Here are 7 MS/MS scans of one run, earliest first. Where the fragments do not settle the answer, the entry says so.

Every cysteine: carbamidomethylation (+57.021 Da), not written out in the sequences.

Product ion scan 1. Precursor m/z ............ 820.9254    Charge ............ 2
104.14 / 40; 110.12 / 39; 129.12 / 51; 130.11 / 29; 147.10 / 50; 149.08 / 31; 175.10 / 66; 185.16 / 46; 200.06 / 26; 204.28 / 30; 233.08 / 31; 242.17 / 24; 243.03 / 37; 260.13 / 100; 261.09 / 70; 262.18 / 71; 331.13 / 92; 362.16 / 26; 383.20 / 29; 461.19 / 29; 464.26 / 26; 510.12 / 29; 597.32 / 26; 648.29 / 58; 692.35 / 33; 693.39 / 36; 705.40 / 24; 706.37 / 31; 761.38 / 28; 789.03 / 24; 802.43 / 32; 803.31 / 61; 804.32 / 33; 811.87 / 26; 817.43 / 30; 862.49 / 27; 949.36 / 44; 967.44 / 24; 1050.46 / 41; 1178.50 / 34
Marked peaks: 175.10 is y1, 242.17 is b2-H2O, 243.03 is b2-NH3, 260.13 is b2, 262.18 is y2, 648.29 is y6, 761.38 is y7, 862.49 is y8, 949.36 is y9, 1050.46 is y10, 1178.50 is y11
Peptide call: MKTTQTSTIASIDSR with an M+1 precursor
Probability: 0.90
Theoretical neutral mass: 1638.8247 Da

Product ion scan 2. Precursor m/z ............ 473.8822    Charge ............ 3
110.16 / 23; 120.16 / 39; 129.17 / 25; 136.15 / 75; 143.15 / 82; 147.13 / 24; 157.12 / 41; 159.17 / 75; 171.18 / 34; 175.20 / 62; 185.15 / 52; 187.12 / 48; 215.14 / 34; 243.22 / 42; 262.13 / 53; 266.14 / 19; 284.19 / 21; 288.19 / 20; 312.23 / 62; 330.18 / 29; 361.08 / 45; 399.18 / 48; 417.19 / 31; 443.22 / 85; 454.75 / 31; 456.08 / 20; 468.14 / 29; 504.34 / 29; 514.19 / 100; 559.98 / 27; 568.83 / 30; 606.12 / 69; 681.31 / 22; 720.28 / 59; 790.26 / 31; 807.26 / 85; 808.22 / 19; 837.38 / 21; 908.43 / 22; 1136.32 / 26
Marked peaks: 110.16 is immonium H, 136.15 is immonium Y, 157.12 is a2 or y1-H2O, 175.20 is y1, 185.15 is b2, 266.14 is b3-H2O, 284.19 is b3, 312.23 is y2, 399.18 is b4, 443.22 is y3, 468.14 is precursor-H2O+++, 514.19 is b5, 559.98 is y9-H2O++, 568.83 is y9++, 606.12 is y4, 720.28 is y5, 807.26 is y6, 808.22 is y6 13C, 1136.32 is y9
Peptide call: PSVDDVSNYMHR
Probability: 0.99
Theoretical neutral mass: 1418.6249 Da

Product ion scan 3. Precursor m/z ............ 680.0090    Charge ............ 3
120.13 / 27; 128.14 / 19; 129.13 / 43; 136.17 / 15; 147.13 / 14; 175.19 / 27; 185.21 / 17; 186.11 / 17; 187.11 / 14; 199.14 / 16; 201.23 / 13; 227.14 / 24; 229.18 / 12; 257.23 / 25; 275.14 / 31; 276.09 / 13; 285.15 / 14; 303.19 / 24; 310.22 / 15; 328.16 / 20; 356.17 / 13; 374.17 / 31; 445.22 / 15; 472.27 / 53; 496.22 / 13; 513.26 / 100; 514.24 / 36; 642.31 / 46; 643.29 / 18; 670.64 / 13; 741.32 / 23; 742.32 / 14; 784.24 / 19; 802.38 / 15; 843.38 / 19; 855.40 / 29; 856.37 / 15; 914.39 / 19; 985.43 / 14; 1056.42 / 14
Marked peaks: 120.13 is immonium F, 175.19 is y1, 257.23 is y4++, 496.22 is y4-NH3, 513.26 is y4, 642.31 is y5, 643.29 is y5 13C, 741.32 is y6, 742.32 is y6 13C, 784.24 is b6, 802.38 is b14-H2O++, 855.40 is y7, 856.37 is y7 13C
Peptide call: FKFEMTPETANVEPQIR with an M+1 precursor
Probability: 0.99
Theoretical neutral mass: 2036.0037 Da

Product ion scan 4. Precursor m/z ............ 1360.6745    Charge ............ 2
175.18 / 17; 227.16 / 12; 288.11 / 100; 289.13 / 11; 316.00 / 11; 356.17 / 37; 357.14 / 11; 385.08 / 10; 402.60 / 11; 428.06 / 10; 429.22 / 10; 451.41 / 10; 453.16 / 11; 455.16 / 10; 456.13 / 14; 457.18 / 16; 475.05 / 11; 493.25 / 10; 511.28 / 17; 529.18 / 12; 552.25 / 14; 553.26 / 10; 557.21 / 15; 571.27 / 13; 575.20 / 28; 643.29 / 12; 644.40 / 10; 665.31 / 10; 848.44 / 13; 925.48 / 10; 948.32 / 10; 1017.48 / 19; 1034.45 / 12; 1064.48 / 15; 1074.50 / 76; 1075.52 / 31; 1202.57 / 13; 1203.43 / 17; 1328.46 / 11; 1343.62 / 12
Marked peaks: 175.18 is y1, 288.11 is y2, 316.00 is b3-H2O, 575.20 is b6-H2O, 848.44 is y7, 948.32 is b9, 1017.48 is a10, 1074.50 is y9, 1075.52 is y9 13C, 1202.57 is y10
Peptide call: EM(ox)GSATPEEPVLFIKPETALCDIR with an M+1 precursor
Probability: 0.90
Theoretical neutral mass: 2718.3245 Da

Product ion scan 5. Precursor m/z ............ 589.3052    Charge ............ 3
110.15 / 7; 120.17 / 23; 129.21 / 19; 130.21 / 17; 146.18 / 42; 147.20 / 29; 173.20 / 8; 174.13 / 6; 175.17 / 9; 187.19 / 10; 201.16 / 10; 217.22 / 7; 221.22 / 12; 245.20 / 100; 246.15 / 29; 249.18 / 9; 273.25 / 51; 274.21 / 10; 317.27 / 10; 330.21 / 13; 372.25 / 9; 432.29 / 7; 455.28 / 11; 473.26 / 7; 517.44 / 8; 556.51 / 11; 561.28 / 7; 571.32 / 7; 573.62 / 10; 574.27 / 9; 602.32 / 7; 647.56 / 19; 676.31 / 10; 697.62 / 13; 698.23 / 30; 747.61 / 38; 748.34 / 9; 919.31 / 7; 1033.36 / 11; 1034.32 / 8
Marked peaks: 120.17 is immonium F, 129.21 is y1-H2O, 245.20 is a2, 273.25 is b2, 317.27 is y3, 372.25 is b3, 432.29 is y4, 455.28 is b4-H2O, 473.26 is b4, 517.44 is y9++, 561.28 is y5, 573.62 is y10++, 602.32 is b5-H2O, 647.56 is y11++, 676.31 is y6, 698.23 is y12++, 747.61 is y13++, 919.31 is y8, 1033.36 is y9, 1034.32 is y9 13C
Peptide call: (+26)-VFVTFLNDKDEDAVK
Probability: 0.85
Alternative assignments: something else [0.15]
Theoretical neutral mass: 1764.8934 Da

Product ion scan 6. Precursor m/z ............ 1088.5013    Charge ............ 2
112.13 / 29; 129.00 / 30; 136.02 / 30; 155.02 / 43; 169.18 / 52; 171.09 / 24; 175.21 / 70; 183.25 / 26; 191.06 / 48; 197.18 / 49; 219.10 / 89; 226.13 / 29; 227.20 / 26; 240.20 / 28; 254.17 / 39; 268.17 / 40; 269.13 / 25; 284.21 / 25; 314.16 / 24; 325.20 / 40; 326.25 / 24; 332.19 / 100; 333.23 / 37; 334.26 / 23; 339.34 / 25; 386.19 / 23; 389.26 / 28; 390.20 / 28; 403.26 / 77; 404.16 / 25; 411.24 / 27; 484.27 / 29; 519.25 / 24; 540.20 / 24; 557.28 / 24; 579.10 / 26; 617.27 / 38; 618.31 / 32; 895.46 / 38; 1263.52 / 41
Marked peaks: 136.02 is immonium Y, 175.21 is y1, 191.06 is a2, 219.10 is b2, 314.16 is b3-H2O, 332.19 is b3, 386.19 is y3-NH3, 389.26 is b4, 403.26 is y3, 404.16 is y3 13C, 557.28 is a6, 617.27 is y5, 895.46 is y7, 1263.52 is b12-H2O
Peptide call: M(ox)AIGPVVDN(deam)GFYYDVDLDR
Probability: 0.40
Alternative assignments: something else [0.60]

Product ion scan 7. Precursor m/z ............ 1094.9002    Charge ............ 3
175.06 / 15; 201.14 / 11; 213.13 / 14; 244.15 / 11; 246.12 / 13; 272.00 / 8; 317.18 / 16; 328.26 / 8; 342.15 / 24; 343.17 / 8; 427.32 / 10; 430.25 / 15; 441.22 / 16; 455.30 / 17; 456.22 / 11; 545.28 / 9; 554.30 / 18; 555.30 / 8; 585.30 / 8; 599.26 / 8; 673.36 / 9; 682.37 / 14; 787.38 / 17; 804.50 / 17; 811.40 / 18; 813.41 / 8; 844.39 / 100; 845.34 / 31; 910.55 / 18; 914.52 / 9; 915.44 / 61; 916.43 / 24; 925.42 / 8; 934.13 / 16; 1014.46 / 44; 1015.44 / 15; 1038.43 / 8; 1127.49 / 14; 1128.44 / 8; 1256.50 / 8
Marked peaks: 175.06 is y1, 246.12 is y2, 317.18 is y3, 328.26 is y6-H2O++, 342.15 is b3, 430.25 is y4, 455.30 is b4, 545.28 is y5, 554.30 is b5, 555.30 is b5 13C, 673.36 is y6, 682.37 is b6, 787.38 is y7, 811.40 is b7, 844.39 is y8, 845.34 is y8 13C, 910.55 is b8, 915.44 is y9, 916.43 is y9 13C, 1014.46 is y10, 1015.44 is y10 13C, 1038.43 is b9, 1127.49 is y11, 1128.44 is y11 13C
Peptide call: LLDIVQEVQN(deam)GSESISTAAAQIVAGNQDLAAR
Probability: 0.50
Alternative assignments: LLDIVQEVQNGSESISTAAAQ(deam)IVAGNQDLAAR [0.40]; LLDIVQEVQNGSESISTAAAQIVAGNQDLAAR with an M+1 precursor [0.05]

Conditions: Species: Salmonella phage SPN3US. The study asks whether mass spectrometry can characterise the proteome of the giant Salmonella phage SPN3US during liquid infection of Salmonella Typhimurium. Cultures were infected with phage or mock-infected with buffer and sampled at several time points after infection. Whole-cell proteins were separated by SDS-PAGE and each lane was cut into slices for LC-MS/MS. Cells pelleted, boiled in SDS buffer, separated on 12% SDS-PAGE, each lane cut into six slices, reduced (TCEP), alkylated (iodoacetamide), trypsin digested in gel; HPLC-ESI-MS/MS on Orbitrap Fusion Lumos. Protein digestion was performed with trypsin. For these measurements the instrument was Orbitrap Fusion Lumos. Fragments were measured at unit resolution, so match them within 0.5 m/z.